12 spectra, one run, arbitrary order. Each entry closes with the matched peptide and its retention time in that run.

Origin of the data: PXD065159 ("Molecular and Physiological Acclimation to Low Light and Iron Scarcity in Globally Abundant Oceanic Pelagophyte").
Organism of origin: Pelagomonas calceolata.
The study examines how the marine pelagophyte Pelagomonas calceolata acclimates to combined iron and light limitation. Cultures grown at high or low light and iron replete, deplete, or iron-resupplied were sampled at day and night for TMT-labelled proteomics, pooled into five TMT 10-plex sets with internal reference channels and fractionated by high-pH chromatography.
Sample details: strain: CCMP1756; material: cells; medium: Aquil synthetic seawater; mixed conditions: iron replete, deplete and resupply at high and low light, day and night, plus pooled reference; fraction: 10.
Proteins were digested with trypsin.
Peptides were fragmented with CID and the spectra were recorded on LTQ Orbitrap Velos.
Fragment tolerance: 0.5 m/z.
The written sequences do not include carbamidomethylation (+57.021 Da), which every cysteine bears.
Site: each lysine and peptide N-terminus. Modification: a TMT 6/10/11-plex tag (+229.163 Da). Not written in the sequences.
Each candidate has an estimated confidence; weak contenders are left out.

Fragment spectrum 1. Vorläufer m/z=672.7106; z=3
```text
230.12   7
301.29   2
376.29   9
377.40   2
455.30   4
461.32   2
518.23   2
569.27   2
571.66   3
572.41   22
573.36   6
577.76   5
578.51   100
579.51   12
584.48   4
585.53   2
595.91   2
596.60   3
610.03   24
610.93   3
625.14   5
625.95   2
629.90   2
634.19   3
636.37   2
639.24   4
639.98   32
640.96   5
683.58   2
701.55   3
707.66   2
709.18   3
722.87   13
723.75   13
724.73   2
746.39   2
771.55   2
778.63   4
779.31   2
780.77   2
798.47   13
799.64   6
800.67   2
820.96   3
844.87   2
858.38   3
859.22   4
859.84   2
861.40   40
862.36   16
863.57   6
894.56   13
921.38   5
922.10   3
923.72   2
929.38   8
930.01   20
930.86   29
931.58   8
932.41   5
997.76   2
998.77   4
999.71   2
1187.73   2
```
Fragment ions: 301.29: b1, 376.29: y1, 377.40: y1 iso1, 461.32: b2, 518.23: b3, 572.41: y3, 573.36: y3 iso1, 578.51: y6^2, 610.03: b7^2, 722.87: b9^2, 746.39: b5, 778.63: y10^2, 798.47: y5, 799.64: y5 iso1, 820.96: b11^2, 858.38: y11^2, 861.40: b6, 862.36: b6 iso1
Potential peptides:
1. ACGPMDKPEPVK 0.99
Recorded at 44.4 min

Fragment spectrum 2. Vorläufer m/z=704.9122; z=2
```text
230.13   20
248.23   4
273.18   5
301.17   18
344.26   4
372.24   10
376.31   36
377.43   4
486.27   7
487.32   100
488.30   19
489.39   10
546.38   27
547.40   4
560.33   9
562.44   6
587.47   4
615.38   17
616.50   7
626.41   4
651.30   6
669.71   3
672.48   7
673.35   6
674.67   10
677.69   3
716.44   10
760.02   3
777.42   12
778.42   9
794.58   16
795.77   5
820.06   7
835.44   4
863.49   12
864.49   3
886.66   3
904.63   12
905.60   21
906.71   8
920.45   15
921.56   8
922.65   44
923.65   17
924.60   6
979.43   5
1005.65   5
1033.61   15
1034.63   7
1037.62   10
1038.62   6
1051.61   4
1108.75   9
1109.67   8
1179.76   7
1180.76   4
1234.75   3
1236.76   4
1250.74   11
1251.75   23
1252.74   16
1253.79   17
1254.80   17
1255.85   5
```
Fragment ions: 273.18: a1, 301.17: b1, 344.26: a2, 372.24: b2, 376.31: y1, 377.43: y1 iso1, 487.32: b3, 488.30: b3 iso1, 489.39: y2, 546.38: y3, 547.40: y3 iso1, 615.38: b4, 616.50: b4 iso1, 716.44: b5, 777.42: y5-NH3, 794.58: y5, 795.77: y5 iso1, 835.44: a6, 863.49: b6, 864.49: b6 iso1, 904.63: y6-H2O, 905.60: y6-NH3, 906.71: y6-NH3 iso1, 920.45: b7, 921.56: b7 iso1, 922.65: y6, 923.65: y6 iso1, 1005.65: a8, 1033.61: b8, 1034.63: b8 iso1, 1037.62: y7, 1038.62: y7 iso1, 1108.75: y8, 1109.67: y8 iso1
Potential peptides:
1. AADQTFGIK 0.99
Recorded at 52.2 min

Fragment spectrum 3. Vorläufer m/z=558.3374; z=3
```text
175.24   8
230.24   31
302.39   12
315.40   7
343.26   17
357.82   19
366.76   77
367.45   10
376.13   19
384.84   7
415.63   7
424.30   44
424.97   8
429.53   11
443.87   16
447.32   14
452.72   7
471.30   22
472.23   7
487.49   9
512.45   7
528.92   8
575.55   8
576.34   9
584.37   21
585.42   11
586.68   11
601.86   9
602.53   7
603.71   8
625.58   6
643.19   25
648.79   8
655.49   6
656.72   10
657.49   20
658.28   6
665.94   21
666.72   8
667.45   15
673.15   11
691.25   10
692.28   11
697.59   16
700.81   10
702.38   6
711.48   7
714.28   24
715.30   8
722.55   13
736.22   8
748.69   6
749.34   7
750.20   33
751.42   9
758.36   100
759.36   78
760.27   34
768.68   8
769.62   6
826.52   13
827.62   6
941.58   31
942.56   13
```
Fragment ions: 175.24: y1, 302.39: y3^2, 315.40: a1, 343.26: b1, 366.76: y4^2, 424.30: y5^2, 471.30: b2 or b6^2, 584.37: b3, 601.86: y8^2, 665.94: y9^2, 697.59: b4, 750.20: b9^2, 826.52: b5, 827.62: b5 iso1, 941.58: b6, 942.56: b6 iso1
Potential peptides:
1. IQLLEDEKAR 0.99
Recorded at 54.8 min

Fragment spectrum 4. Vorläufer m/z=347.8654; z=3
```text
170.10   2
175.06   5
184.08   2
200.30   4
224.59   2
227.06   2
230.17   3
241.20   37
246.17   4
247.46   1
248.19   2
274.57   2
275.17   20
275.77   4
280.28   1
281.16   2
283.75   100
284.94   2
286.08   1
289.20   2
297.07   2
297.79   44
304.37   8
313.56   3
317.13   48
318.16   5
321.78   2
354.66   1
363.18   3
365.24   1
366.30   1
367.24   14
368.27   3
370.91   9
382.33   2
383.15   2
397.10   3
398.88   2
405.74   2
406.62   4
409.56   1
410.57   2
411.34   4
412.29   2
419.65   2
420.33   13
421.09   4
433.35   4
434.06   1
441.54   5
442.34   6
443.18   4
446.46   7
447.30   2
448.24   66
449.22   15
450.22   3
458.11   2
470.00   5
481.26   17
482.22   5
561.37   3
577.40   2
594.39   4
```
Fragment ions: 175.06: y1, 241.20: b2^2, 246.17: y2, 281.16: y5^2, 297.79: b3^2, 317.13: y3, 367.24: b1, 368.27: b1 iso1, 448.24: y4, 449.22: y4 iso1, 481.26: b2, 482.22: b2 iso1, 561.37: y5, 594.39: b3
Potential peptides:
1. HNIMAAR 0.98
Recorded at 32.9 min

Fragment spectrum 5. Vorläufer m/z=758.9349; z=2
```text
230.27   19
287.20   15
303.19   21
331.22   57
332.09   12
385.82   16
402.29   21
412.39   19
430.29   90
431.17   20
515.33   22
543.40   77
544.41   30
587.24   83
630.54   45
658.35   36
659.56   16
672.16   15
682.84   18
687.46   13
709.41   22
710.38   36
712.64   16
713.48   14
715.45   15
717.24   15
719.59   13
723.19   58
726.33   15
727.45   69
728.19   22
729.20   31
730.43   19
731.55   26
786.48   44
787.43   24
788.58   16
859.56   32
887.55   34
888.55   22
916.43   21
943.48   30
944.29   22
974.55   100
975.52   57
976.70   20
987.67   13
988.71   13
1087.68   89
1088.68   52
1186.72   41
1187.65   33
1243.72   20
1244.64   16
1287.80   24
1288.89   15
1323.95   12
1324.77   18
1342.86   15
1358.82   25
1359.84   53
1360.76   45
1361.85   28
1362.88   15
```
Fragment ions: 303.19: a1, 331.22: b1, 402.29: a2, 412.39: b2-H2O, 430.29: b2, 431.17: b2 iso1, 515.33: a3, 543.40: b3, 544.41: b3 iso1, 630.54: b4, 658.35: y7, 731.55: b5, 786.48: y9, 787.43: y9 iso1, 859.56: b7, 887.55: y10, 888.55: y10 iso1, 916.43: b8, 974.55: y11, 975.52: y11 iso1, 987.67: b9, 1087.68: y12, 1088.68: y12 iso1, 1186.72: y13, 1187.65: y13 iso1, 1243.72: b12, 1244.64: b12 iso1, 1324.77: b13-H2O, 1342.86: b13
Potential peptides:
1. TVISTGAGANAAVR 0.99
Recorded at 43.4 min

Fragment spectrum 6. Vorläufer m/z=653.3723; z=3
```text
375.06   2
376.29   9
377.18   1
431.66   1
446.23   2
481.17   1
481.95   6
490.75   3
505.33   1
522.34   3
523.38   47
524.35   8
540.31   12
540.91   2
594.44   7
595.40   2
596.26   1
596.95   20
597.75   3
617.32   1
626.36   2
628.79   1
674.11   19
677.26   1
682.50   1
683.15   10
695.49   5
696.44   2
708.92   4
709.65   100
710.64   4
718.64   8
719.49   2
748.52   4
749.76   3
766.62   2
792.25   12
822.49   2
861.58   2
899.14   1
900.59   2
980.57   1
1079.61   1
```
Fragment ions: 376.29: y1, 377.18: y1 iso1, 490.75: b8^2, 523.38: y2, 524.35: y2 iso1, 540.31: b9^2, 594.44: y3, 595.40: y3 iso1, 596.95: b10^2, 674.11: b12-H2O^2, 683.15: b12^2, 695.49: y4, 696.44: y4 iso1, 709.65: b13-H2O^2, 718.64: b13^2, 748.52: y5-H2O, 792.25: b14^2, 980.57: b8, 1079.61: b9
Potential peptides:
1. TM(+15.99)GSTVSAVLATAFK 0.99
Recorded at 68.7 min

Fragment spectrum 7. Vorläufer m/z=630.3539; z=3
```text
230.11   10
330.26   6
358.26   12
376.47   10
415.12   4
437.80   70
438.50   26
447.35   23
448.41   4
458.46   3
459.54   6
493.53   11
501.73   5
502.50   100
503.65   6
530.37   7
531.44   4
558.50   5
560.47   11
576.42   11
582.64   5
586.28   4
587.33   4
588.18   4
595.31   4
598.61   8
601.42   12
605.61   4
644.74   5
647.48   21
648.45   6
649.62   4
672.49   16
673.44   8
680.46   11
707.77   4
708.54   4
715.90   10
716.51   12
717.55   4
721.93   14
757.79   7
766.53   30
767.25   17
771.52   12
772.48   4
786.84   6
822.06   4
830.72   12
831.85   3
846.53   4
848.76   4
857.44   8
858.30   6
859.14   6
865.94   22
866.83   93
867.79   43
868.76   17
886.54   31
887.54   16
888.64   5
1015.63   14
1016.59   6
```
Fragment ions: 330.26: a1, 358.26: b1, 376.47: y1, 437.80: y6^2, 447.35: y2, 448.41: y2 iso1, 493.53: y7-H2O^2, 502.50: y7^2, 530.37: b3, 558.50: y3-H2O, 576.42: y3, 601.42: b4, 647.48: y4, 672.49: b5, 673.44: b5 iso1, 680.46: y11^2, 715.90: y12^2, 721.93: b12^2, 766.53: y13^2, 771.52: b6, 772.48: b6 iso1, 886.54: b7, 887.54: b7 iso1, 1015.63: b8, 1016.59: b8 iso1
Potential peptides:
1. QTAAAVDEARAEAK 0.99
Recorded at 42.1 min

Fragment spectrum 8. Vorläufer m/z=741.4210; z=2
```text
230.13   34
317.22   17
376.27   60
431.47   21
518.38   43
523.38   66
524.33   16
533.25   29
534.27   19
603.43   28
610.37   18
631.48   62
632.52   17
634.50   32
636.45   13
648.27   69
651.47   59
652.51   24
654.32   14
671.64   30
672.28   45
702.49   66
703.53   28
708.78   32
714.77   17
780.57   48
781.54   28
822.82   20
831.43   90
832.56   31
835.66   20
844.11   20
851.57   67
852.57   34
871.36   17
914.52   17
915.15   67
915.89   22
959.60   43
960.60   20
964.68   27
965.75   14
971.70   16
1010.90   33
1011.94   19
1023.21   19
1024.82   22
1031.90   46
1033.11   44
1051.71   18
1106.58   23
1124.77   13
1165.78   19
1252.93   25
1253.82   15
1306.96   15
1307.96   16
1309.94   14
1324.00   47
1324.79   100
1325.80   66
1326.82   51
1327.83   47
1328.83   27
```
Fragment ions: 317.22: b1, 376.27: y1, 431.47: b2, 518.38: b3, 523.38: y2, 524.33: y2 iso1, 603.43: a4, 631.48: b4, 632.52: b4 iso1, 634.50: y3-NH3, 651.47: y3, 652.51: y3 iso1, 702.49: b5, 703.53: b5 iso1, 780.57: y4, 781.54: y4 iso1, 831.43: b6, 832.56: b6 iso1, 851.57: y5, 852.57: y5 iso1, 959.60: b7, 960.60: b7 iso1, 964.68: y6, 965.75: y6 iso1, 1051.71: y7, 1106.58: b8, 1165.78: y8
Potential peptides:
1. SNSLAEQFK 0.99
Recorded at 51.7 min

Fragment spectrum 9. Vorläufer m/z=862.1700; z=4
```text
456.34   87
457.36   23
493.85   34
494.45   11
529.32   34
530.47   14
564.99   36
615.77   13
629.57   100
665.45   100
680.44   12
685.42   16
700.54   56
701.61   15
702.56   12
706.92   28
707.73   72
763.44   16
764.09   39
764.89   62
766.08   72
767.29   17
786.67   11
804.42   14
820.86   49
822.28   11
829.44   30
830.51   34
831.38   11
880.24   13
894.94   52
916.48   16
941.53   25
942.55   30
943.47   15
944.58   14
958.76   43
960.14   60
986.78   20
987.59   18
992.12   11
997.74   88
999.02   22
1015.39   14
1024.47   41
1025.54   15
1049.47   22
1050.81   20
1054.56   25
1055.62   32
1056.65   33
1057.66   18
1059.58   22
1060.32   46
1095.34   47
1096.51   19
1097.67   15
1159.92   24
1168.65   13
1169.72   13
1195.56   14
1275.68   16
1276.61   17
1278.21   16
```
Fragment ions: 456.34: y4, 493.85: b7^2, 529.32: b8^2, 564.99: b9^2, 629.57: b10^2, 700.54: y6 or b12^2, 706.92: y17^3, 764.89: b13^2, 766.08: y12^2, 829.44: b14^2 or a6, 830.51: y13^2, 894.94: y14^2, 916.48: y8, 958.76: b16^2, 997.74: b24^3, 1024.47: y16^2, 1059.58: y17^2, 1095.34: y18^2, 1159.92: y19^2, 1195.56: y20^2
Potential peptides:
1. RAEAEAEAAEAAEEEEGAEKTDEDPLAR 0.99
Recorded at 54.3 min

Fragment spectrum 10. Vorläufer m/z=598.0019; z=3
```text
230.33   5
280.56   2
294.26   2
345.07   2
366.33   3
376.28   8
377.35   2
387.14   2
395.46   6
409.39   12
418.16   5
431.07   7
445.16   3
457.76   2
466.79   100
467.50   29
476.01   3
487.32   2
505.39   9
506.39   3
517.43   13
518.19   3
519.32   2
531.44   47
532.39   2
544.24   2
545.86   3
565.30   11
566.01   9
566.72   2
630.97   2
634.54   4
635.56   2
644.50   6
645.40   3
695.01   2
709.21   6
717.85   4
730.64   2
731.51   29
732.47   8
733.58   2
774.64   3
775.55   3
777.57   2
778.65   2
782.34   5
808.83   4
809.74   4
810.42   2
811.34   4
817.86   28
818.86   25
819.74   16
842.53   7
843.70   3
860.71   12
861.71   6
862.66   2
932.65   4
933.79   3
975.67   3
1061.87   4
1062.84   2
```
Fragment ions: 366.33: y4^2, 376.28: y1, 377.35: y1 iso1, 409.39: b3^2, 431.07: y5^2, 466.79: b4^2, 505.39: y2, 506.39: y2 iso1, 531.44: b5^2, 634.54: y3, 635.56: y3 iso1, 644.50: b7^2, 709.21: b8^2, 731.51: y4, 732.47: y4 iso1, 842.53: y5-H2O, 843.70: y5-H2O iso1, 860.71: y5, 861.71: y5 iso1, 932.65: b4, 933.79: b4 iso1, 975.67: y6
Potential peptides:
1. KTEDEPEEK 0.99
Recorded at 36.0 min

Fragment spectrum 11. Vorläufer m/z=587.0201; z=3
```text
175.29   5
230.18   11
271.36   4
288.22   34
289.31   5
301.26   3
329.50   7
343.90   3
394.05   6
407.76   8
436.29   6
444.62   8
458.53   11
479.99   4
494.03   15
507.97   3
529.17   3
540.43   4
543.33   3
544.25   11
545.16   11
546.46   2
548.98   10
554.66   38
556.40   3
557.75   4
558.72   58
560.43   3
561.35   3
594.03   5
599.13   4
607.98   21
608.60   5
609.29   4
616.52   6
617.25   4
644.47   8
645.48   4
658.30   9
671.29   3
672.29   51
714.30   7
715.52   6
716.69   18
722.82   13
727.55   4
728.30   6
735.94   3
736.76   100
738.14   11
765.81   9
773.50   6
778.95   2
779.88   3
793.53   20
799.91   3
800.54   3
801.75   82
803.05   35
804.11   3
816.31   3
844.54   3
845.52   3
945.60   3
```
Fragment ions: 175.29: y1, 288.22: y2, 301.26: a1, 407.76: b3^2, 458.53: b4^2, 494.03: b5^2, 558.72: b6^2, 607.98: b7^2, 644.47: y5, 645.48: y5 iso1, 672.29: b8^2, 736.76: b9^2, 773.50: y6, 844.54: y7, 945.60: y8
Potential peptides:
1. VKQTAEVQELR 0.99
Recorded at 43.2 min

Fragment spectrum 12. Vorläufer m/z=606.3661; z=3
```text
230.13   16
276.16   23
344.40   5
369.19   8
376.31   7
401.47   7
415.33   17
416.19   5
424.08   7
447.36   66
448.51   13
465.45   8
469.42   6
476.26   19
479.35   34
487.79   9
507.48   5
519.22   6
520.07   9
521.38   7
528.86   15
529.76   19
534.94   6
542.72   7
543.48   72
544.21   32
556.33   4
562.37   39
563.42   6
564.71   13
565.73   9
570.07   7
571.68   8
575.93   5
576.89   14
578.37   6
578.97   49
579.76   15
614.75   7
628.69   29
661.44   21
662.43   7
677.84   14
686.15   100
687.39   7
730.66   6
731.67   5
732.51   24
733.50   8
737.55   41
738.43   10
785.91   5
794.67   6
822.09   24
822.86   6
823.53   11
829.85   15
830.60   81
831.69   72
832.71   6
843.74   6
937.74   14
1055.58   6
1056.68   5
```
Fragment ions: 376.31: y1, 415.33: b3^2, 447.36: y2, 448.51: y2 iso1, 479.35: b4^2, 543.48: b5^2, 562.37: y3, 563.42: y3 iso1, 578.97: b6^2, 628.69: b7^2, 661.44: y4, 662.43: y4 iso1, 686.15: b8^2, 732.51: y5, 733.50: y5 iso1, 737.55: y9^2
Potential peptides:
1. NKQQQAVDAK 0.99
Recorded at 35.4 min